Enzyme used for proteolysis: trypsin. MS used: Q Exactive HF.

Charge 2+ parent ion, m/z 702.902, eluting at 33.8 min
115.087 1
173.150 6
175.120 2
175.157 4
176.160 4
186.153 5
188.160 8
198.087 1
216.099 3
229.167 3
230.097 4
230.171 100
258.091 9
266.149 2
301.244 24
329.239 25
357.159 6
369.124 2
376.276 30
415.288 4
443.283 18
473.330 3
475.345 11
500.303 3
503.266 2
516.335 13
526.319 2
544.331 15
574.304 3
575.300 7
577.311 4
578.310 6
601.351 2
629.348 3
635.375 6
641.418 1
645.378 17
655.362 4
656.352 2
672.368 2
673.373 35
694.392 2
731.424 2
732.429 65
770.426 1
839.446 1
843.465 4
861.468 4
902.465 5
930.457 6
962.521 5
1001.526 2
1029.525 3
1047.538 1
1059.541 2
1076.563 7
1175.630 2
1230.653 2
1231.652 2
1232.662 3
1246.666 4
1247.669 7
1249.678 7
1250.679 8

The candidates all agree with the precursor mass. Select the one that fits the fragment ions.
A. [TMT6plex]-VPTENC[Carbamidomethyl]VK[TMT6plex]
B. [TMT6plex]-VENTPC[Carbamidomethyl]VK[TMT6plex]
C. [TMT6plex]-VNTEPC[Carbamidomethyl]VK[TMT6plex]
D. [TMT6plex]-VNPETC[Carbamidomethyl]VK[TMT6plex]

(C)
Matched ions (b and y): 8 for A, 10 for B, 14 for C and 10 for D.

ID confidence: confident
What each peak is: NT-H2O internal (198.087); NT internal (216.099); PC[Carbamidomethyl]-CO internal (230.097); whole tag (230.171); PC[Carbamidomethyl] internal (258.091); a1 (301.244); b1 (329.239); PC[Carbamidomethyl]V internal (357.159); y1 (376.276); a2 (415.288); b2 (443.283); y2 (475.345); a3 (516.335); b3-H2O (526.319); b3 (544.331); y3 (635.375); a4 (645.378); b4-H2O (655.362); b4-NH3 (656.352); b4 (673.373); p-NH3++ (694.392); y4 (732.429); b5 (770.426); y5-H2O (843.465); y5 (861.468); a6 (902.465); b6 (930.457); y6 (962.521); a7 (1001.526); b7 (1029.525); y7-NH3 (1059.541); y7 (1076.563)